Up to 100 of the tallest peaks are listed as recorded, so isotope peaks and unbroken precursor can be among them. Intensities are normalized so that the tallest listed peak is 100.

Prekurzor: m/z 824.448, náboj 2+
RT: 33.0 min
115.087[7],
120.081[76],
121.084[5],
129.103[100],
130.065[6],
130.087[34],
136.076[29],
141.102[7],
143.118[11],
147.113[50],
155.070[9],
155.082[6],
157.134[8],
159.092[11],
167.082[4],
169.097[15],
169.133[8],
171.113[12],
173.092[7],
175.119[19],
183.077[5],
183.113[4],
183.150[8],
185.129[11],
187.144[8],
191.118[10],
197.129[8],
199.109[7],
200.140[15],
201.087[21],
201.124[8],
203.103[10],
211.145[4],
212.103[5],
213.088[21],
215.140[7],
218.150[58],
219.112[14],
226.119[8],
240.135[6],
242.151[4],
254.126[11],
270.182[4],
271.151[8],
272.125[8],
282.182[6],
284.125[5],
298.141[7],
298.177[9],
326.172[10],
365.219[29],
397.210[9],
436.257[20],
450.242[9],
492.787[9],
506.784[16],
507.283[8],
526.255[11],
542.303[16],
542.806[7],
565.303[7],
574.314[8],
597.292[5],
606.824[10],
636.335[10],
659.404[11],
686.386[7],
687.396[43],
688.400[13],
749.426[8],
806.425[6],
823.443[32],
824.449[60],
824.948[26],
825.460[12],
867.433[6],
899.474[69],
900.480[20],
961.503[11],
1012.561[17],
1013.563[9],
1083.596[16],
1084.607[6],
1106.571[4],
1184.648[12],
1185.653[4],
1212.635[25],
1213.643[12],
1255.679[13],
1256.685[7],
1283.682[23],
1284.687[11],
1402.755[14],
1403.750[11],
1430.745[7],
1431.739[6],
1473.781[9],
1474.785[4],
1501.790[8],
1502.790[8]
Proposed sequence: NRVGFLPDIAEAFAK
Assignment confidence: 99%
Chemical formula: C76H118N20O21; Bond coverage: 10 of 14; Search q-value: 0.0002; Source protein: ATP synthase subunit delta (atpH, A0A0K2G789); Protein's organism: Nitrospira moscoviensis; Neutral mass: 1646.881 Da
Peak assignments: 120.081 Imm-F, 121.084 Imm-F iso1, 129.103 y1-H2O, 130.087 y1-NH3, 147.113 y1, 157.134 internal IA-CO, 173.092 internal AE-CO, 183.077 internal AE-H2O, 183.150 internal LP-CO, 185.129 internal IA, 191.118 internal AF-CO, 200.140 y2-H2O, 201.087 internal AE, 201.124 y2-NH3, 211.145 internal LP, 213.088 internal PD, 218.150 y2, 219.112 internal AF, 254.126 b2-NH3, 271.151 b2, 272.125 internal AEA, 326.172 internal LPD, 365.219 y3, 397.210 internal PDIA, 436.257 y4, 450.242 b8++, 506.784 b9++, 507.283 b9++ iso1, 526.255 internal PDIAE, 542.303 b10++, 542.806 b10++ iso1, 565.303 y5, 574.314 b5, 597.292 internal PDIAEA, 606.824 b11++, 636.335 y6, 659.404 a6, 687.396 b6, 688.400 b6 iso1, 749.426 y7, 824.449 p++, 824.948 p++ iso1, 899.474 b8, 900.480 b8 iso1, 961.503 y9, 1012.561 b9, 1013.563 b9 iso1, 1083.596 b10, 1084.607 b10 iso1, 1184.648 a11, 1185.653 a11 iso1, 1212.635 b11, 1213.643 b11 iso1, 1255.679 a12, 1256.685 a12 iso1, 1283.682 b12, 1284.687 b12 iso1, 1402.755 a13, 1403.750 a13 iso1, 1430.745 b13, 1431.739 b13 iso1, 1473.781 a14, 1474.785 a14 iso1, 1501.790 b14, 1502.790 b14 iso1

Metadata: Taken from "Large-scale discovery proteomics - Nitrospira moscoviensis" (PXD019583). organism=Nitrospira moscoviensis. Protease for the digest: trypsin. Spectrometer: Q Exactive.